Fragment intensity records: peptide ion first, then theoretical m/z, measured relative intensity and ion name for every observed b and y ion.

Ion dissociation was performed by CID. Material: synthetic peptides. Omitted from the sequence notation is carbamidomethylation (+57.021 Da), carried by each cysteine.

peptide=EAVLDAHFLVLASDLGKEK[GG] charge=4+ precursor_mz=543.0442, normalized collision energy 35
261.1557=2 y1; 344.7030=3 y5^2; 358.8645=8 y9^3; 368.6848=1 b7^2; 390.1983=1 y2; 391.8873=4 y10^3
402.2165=2 y6^2; 445.7325=10 y7^2; 481.2511=25 y8^2; 518.2933=4 y3; 524.2911=6 y13^3; 528.2664=6 b5
548.2953=10 b10^2; 575.3148=23 y4; 587.3273=100 y10^2; 604.8373=2 b11^2; 624.0071=48 y16^3; 637.0070=3 b18^3
640.3559=3 b12^2; 657.0300=12 y17^3; 680.7090=4 y18^3; 683.8719=1 b13^2; 688.3988=6 y5; 741.3854=2 b14^2
803.4258=2 y6; 890.4578=3 y7; 955.0069=1 b18^2

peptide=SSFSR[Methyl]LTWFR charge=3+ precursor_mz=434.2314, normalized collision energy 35
175.0713=15 b2; 254.6370=1 y3^2; 290.1479=2 b5^2; 305.1608=3 y4^2; 322.1874=4 y2; 346.6899=7 b6^2
361.7029=2 y5^2; 397.2138=12 b7^2; 409.1718=1 b4; 446.7612=4 y6^2; 490.2534=36 b8^2; 508.2667=14 y3
563.7877=100 b9^2; 579.2885=1 b5; 607.3275=12 y9^2; 609.3143=6 y4; 692.3726=2 b6; 722.3984=1 y5
793.4203=1 b7

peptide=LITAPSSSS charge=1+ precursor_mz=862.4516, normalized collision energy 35
367.1460=1 y4; 399.2602=2 b4; 464.1987=100 y5; 496.3130=3 b5; 535.2358=24 y6; 583.3450=4 b6
636.2835=29 y7; 670.3770=15 b7; 749.3676=2 y8; 757.4091=76 b8

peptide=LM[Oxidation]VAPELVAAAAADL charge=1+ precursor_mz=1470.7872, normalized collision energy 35
528.2850=3 b5; 602.3144=2 y7; 657.3276=2 b6; 701.3828=2 y8; 770.4117=9 b7; 814.4669=10 y9
869.4801=29 b8; 940.5172=28 b9; 943.5095=2 y10; 1011.5543=59 b10; 1040.5623=43 y11; 1082.5914=83 b11
1111.5994=17 y12; 1153.6285=99 b12; 1210.6677=2 y13; 1224.6656=100 b13; 1339.6926=79 b14; 1357.7031=4 y14

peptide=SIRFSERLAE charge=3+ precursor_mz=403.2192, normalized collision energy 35
148.0604=7 y1; 201.1234=5 b2; 219.0975=3 y2; 296.1661=3 b5^2; 332.1816=2 y3; 352.6823=2 y6^2
357.2245=1 b3; 360.6874=2 b6^2; 438.7379=7 b7^2; 488.2827=3 y4; 495.2800=39 b8^2; 504.2929=72 b4
530.7985=100 b9^2; 560.8091=2 y9^2; 617.3253=3 y5

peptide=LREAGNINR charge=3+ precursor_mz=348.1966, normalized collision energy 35
175.1190=11 y1; 200.1212=3 b3^2; 201.6266=18 y3^2; 235.6397=16 b4^2; 258.6481=19 y4^2; 264.1505=14 b5^2
270.1924=11 b2; 287.1588=5 y5^2; 289.1619=100 y2; 321.1719=35 b6^2; 322.6774=1 y6^2; 377.7140=29 b7^2
387.1987=1 y7^2; 399.2350=7 b3; 402.2459=63 y3; 434.7354=3 b8^2; 465.2492=4 y8^2; 470.2722=14 b4
516.2889=8 y4; 527.2936=19 b5; 573.3104=3 y5; 641.3365=26 b6

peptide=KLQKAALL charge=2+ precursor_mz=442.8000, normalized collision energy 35
132.1019=6 y1; 242.1863=21 b2; 245.1860=28 y2; 258.1812=4 y5^2; 285.1921=2 b5^2; 316.2231=4 y3
320.7107=3 b6^2; 322.2105=4 y6^2; 370.2449=60 b3; 377.2527=70 b7^2; 378.7525=11 y7^2; 387.2602=16 y4
498.3398=21 b4; 515.3552=29 y5; 569.3770=19 b5; 640.4141=34 b6; 643.4138=62 y6; 753.4981=26 b7
756.4978=100 y7

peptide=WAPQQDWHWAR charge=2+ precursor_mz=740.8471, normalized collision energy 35
432.2354=3 y3; 569.2943=4 y4; 611.2936=1 b5; 612.2889=100 y9^2; 647.8074=5 y10^2; 755.3736=5 y5
870.4006=3 y6; 998.4591=5 y7; 1049.4587=2 b8; 1223.5704=4 y9